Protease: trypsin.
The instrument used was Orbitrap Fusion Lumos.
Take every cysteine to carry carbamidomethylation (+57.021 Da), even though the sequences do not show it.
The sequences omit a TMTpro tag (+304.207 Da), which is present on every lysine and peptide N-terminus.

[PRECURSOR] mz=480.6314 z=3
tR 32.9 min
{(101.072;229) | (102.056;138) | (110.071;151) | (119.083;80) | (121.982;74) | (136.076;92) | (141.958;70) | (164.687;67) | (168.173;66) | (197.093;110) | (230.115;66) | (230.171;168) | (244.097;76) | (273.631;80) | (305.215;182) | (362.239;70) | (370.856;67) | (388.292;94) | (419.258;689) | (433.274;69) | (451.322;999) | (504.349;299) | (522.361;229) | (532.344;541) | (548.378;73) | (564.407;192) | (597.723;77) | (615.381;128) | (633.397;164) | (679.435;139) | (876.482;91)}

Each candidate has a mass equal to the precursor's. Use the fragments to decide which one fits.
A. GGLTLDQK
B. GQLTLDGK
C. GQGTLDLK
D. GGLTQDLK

D = GGLTQDLK. Matched fragment ions of the b and y series: 5 for A, 3 for B, 5 for C and 8 for D.

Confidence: near certain, 99%
Fragment ions:
101.07 → imm. Q
230.12 → int(TQ)
244.10 → int(QD)
305.22 → cleaved tag
362.24 → b1
419.26 → b2
451.32 → y1
504.35 → a3
532.34 → b3
564.41 → y2
615.38 → b4-H2O
633.40 → b4
679.44 → y3
876.48 → b6